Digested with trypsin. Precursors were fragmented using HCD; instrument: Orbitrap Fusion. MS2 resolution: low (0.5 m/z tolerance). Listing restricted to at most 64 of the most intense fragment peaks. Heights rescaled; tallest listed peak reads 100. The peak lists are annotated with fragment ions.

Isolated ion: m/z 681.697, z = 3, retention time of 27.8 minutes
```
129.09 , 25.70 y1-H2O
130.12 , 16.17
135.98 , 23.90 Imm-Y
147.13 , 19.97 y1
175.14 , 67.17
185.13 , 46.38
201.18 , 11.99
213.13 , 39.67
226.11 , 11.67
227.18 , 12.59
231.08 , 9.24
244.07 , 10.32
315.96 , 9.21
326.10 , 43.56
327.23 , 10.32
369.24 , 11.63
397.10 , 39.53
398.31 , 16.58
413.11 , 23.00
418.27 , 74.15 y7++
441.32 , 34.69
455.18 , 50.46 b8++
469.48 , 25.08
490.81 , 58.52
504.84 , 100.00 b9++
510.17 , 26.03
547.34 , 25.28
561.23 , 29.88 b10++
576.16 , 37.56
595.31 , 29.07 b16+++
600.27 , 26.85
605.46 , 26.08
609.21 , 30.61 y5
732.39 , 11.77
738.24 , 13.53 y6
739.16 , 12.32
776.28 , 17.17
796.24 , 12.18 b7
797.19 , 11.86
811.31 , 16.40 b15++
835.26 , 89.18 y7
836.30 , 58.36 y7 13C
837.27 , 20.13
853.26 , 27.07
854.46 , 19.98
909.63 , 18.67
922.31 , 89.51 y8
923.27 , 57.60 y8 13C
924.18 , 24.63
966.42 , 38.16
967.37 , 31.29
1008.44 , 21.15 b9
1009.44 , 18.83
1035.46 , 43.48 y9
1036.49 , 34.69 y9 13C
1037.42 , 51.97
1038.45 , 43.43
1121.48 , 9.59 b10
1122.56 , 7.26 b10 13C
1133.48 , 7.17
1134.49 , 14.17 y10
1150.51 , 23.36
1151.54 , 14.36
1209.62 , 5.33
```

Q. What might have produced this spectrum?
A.
1. ATDKHKDIVISPEGEYIK: near certain

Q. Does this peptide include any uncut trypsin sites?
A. Missed cleavage count: 2; located after K4 and K6.

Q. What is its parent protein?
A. Echinoderm microtubule-associated protein-like 4 (eml4, Q2TAF3), residues 151 to 168.